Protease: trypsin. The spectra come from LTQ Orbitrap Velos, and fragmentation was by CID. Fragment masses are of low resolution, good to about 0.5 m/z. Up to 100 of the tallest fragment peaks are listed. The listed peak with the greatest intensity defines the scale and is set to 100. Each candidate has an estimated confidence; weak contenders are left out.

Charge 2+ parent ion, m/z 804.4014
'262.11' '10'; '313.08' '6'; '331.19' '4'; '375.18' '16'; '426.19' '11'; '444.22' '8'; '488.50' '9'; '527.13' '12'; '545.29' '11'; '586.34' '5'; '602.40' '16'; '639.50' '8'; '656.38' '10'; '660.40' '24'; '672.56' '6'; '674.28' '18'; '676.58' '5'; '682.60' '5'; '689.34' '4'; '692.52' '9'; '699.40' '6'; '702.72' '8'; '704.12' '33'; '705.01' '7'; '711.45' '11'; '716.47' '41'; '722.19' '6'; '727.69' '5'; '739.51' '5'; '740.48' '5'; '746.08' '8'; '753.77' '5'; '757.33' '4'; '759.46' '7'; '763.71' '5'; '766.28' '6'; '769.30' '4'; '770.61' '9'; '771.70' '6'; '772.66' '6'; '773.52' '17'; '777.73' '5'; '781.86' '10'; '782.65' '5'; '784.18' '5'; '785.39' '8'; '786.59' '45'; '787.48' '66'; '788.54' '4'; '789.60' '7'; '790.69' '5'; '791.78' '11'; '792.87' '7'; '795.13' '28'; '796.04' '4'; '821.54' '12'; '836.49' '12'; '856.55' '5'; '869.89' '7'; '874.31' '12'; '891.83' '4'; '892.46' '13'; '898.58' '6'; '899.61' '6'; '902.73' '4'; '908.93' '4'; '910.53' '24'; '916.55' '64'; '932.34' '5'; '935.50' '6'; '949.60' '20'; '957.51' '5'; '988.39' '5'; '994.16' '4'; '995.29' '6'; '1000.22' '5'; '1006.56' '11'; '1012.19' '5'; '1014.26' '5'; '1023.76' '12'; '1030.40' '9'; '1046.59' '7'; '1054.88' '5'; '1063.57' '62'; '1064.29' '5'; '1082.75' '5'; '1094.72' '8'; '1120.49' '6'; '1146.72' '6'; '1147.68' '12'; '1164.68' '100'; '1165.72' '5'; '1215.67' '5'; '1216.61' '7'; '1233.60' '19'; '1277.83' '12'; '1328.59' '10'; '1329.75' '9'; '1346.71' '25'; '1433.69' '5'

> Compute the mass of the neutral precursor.
The m/z less the proton mass (1.00728), all multiplied by 2, is 1606.788 Da.

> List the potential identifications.
DAGSITFEANNLISR
Chance of being right: 99%

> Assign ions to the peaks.
y10+ = 1164.68, y7+ = 787.48, y8+ = 916.55, y9+ = 1063.57, y6+ = 716.47, b13+ = 1346.71, b12+ = 1233.60, y3+ = 375.18, y5+ = 602.40, b9+ = 892.46, b8+ = 821.54, y11+ = 1277.83, y10-NH3+ = 1147.68, b6+ = 545.29, b10+ = 1006.56, b5-H2O+ = 426.19, y13++ = 711.45, y2+ = 262.11, b7+ = 692.52, y4+ = 488.50, b5+ = 444.22, y11++ = 639.50, y9-NH3+ = 1046.59, b12-NH3+ = 1216.61, y6-NH3+ = 699.40, y8-H2O+ = 898.58, b4-H2O+ = 313.08, b11+ = 1120.49, y10-H2O+ = 1146.72, y10+ isotope = 1165.72, b14+ = 1433.69, b12-H2O+ = 1215.67, y7+ isotope = 788.54, b4+ = 331.19

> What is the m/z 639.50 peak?
Assignment for m/z 639.50: y11++, i.e. the last 11 residues (ITFEANNLISR), charge 2+.

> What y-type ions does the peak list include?
y2, y3, y4, y5, y6, y7, y8, y9, y10, y11 and y13.

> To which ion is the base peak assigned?
m/z 1164.68 is identified as y10+, representing the last 10 residues (TFEANNLISR), charge 1+.